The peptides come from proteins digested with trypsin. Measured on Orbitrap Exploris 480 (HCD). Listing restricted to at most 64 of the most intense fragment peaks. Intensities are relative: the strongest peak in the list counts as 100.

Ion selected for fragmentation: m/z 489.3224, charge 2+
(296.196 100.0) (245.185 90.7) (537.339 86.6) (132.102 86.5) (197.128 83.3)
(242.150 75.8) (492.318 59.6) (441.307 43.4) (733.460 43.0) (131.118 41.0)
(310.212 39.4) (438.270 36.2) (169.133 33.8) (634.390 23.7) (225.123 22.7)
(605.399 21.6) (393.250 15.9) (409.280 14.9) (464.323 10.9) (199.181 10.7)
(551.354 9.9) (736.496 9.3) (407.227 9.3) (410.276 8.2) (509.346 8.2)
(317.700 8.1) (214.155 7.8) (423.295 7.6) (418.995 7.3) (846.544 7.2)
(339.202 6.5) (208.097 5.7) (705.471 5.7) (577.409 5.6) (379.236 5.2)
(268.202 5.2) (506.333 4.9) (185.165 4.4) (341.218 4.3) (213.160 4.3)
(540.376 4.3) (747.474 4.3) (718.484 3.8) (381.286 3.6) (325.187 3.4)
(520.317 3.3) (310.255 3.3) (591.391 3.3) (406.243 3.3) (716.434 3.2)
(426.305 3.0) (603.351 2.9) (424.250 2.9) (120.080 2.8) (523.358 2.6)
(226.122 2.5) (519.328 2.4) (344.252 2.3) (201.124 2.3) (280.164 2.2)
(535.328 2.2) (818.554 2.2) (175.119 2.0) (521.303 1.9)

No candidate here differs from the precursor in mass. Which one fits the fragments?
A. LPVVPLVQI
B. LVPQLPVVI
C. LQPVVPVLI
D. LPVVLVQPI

Candidate C, LQPVVPVLI.

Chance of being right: 99%
Peak labels:
ion	m/z
internal-PVV	296.196
y2	245.185
b5	537.339
y1	132.102
internal-PV	197.128
b2	242.150
internal-PVVPV	492.318
y4	441.307
b7	733.460
internal-PVL	310.212
b4	438.270
internal-PV-CO	169.133
b6	634.390
b2-NH3	225.123
internal-PVVPVL	605.399
internal-PVVP	393.250
internal-VPVL	409.280
y7	736.496
a4	410.276
a5	509.346
a2	214.155
y4-H2O	423.295
b8	846.544
b3	339.202
internal-VL-CO	185.165
internal-VL	213.160
y5	540.376
internal-QPV	325.187
b5-NH3	520.317
b7-NH3	716.434
b5-H2O	519.328
y3	344.252
a8	818.554